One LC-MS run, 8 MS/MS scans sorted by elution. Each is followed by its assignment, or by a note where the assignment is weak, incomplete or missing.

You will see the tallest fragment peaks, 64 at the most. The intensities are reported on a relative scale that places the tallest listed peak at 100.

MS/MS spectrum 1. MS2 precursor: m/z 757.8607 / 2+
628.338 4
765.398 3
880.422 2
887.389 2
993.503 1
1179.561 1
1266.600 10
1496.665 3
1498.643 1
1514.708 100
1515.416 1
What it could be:
1) TFSGEIDHPQNAAK: 0.90
Explained intensity: 95%
Order taken from the database: T1-F2, G4-E5, P9-K14
Marked peaks: y_6 at 628.34, y_7 at 765.40, y_8 at 880.42, b_8 at 887.39, y_9 at 993.50, y_11 at 1179.56, y_12 at 1266.60, p at 1514.71

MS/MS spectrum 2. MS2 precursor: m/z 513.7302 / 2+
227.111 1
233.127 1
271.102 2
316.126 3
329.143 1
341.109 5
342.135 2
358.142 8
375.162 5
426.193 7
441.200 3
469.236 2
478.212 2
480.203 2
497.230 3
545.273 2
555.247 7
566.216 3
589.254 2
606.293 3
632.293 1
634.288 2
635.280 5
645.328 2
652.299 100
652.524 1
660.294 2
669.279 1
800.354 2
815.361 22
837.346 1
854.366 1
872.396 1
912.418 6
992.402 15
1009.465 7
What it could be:
1) NPYPNVDAH: 0.99
Explained intensity: 75%
Order taken from the database: A8-H9
Marked peaks: y_2 at 227.11, int NVD at 329.14, y_3 at 342.14, b_3-NH3 at 358.14, b_3 at 375.16, int PNVD at 426.19, y_4 at 441.20, int PNVDA at 497.23, y_5 at 555.25, y_6-H2O at 634.29, y_6-NH3 at 635.28, y_6 at 652.30, b_7 at 800.35, y_7 at 815.36, b_8-NH3 at 854.37, y_8 at 912.42

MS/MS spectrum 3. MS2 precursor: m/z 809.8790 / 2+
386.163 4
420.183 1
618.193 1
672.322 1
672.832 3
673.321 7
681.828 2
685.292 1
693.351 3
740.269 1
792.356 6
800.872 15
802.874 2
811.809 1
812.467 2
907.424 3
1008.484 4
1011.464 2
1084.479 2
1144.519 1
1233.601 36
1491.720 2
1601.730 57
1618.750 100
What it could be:
1) QEQPQTVDFAHYR: 0.85
2) something else: 0.15
Explained intensity: 66%
Order taken from the database: Q1-Q3, P4-Q5, V7-D8, F9-A10, H11-R13
Marked peaks: b_3 at 386.16, y_11-H2O²⁺ at 672.32, y_11-NH3²⁺ at 672.83, y_5 at 693.35, p-H2O²⁺ at 800.87, y_7 at 907.42, y_8 at 1008.48, b_10 at 1144.52, y_10 at 1233.60, p at 1618.75

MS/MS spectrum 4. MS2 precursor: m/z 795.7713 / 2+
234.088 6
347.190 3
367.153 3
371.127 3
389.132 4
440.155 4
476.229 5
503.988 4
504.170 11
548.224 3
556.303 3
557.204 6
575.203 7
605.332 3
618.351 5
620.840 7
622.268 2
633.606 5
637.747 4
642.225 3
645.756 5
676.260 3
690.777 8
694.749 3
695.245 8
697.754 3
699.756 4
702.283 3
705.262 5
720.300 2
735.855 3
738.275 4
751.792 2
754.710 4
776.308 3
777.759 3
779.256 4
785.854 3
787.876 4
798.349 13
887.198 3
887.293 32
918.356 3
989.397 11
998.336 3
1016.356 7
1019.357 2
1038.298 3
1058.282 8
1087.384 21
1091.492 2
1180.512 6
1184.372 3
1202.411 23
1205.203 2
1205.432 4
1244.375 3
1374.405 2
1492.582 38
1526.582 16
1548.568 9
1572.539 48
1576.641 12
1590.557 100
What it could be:
1) DSWDAES[Phospho]EDEEAK: 0.98
Explained intensity: 28%
Order taken from the database: E8-D9, E11-K13
Marked peaks: y_3 at 347.19, y_4 at 476.23, b_4 at 504.17, b_5-H2O at 557.20, b_5 at 575.20, y_11-H3PO4²⁺ at 645.76, y_11²⁺ at 694.75, y_6-H2O at 702.28, y_6 at 720.30, y_12²⁺ at 738.28, y_7 at 887.29, y_8-H3PO4 at 918.36, y_9-H3PO4 at 989.40, y_8-H2O at 998.34, y_8 at 1016.36, y_9 at 1087.38, y_10 at 1202.41, b_10 at 1244.38

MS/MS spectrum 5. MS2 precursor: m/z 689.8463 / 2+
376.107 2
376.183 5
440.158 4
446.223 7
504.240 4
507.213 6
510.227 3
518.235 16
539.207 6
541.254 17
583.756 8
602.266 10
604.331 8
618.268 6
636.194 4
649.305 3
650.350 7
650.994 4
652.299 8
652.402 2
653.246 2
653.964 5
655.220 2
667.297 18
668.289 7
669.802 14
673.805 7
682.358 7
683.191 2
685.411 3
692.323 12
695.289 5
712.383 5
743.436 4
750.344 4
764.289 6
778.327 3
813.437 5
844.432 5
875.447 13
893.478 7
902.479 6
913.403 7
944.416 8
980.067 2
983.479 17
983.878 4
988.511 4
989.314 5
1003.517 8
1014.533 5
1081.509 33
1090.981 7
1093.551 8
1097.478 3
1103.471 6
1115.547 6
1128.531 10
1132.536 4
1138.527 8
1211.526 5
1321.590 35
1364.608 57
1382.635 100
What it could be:
1) FVEQYYTTLSK: 0.55
2) something else: 0.45
Marked peaks: b_3 at 376.18, b_4 at 504.24, b_5-H2O at 649.31, b_5 at 667.30, y_6 at 712.38, y_7 at 875.45, b_7-H2O at 913.40, y_8 at 1003.52, b_9-NH3 at 1128.53, y_9 at 1132.54

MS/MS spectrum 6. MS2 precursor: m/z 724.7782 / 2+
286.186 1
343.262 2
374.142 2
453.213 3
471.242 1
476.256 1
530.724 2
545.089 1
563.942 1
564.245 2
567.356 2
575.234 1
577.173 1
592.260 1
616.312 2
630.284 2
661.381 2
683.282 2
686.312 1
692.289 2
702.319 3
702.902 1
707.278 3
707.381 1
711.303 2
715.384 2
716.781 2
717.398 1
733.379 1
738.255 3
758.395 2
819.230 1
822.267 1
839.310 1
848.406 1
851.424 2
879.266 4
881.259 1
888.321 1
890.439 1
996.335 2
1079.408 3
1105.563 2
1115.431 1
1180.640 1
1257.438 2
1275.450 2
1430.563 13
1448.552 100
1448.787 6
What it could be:
1) LEEVVDEEFMR with an iron(III) ion in place of three protons (+52.911 Da) (unlocalised): 0.40
2) something else: 0.60
Marked peaks: b_4 at 471.24, y_5 at 711.30, b_6 at 738.26, y_6 at 879.27, b_8 at 996.34, p at 1448.55

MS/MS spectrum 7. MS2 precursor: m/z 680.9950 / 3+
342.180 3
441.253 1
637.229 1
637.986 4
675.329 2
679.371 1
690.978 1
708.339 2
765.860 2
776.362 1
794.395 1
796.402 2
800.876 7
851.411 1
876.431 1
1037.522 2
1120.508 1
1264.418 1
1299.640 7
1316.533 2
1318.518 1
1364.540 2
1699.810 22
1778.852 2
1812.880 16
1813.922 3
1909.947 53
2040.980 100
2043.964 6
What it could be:
1) MPIVADDYVDKDFGTGAVK: 0.90
Explained intensity: 87%
Order taken from the database: A5-D7, Y8-V9, D10-K11, F13-K19
Marked peaks: b_3 at 342.18, b_4 at 441.25, p-NH3³⁺ at 675.33, y_7 at 679.37, y_8 at 794.40, y_15²⁺ at 800.88, y_10 at 1037.52, y_12 at 1299.64, y_16 at 1699.81, y_17 at 1812.88, y_18 at 1909.95, p at 2040.98

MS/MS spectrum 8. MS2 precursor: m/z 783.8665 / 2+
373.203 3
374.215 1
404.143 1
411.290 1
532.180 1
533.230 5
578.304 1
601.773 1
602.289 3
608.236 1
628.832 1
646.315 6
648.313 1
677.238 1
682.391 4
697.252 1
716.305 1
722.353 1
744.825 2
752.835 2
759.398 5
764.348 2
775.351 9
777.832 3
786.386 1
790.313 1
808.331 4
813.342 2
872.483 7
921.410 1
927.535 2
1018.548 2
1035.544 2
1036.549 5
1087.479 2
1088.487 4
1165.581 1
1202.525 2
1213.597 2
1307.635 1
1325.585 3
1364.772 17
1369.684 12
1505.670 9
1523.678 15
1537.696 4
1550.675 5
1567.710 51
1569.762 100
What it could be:
1) SADEEYLILC[Carbamidomethyl]PEK: 0.98
Explained intensity: 14%
Order taken from the database: S1-E5, P11-K13
Marked peaks: y_3 at 373.20, b_5 at 532.18, y_4 at 533.23, y_5 at 646.32, b_6-H2O at 677.24, y_6 at 759.40, p-NH3²⁺ at 775.35, b_7-H2O at 790.31, b_7 at 808.33, y_7 at 872.48, b_8 at 921.41, y_8 at 1035.54

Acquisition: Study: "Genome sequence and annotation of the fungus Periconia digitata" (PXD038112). Sample from Periconia digitata. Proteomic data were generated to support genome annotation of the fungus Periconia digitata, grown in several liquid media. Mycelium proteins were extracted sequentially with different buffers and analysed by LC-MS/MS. Sample details: strain: Y3 (CNCM I-4278); material: mycelium. The proteins had been digested by trypsin. Analysis was carried out on timsTOF Pro.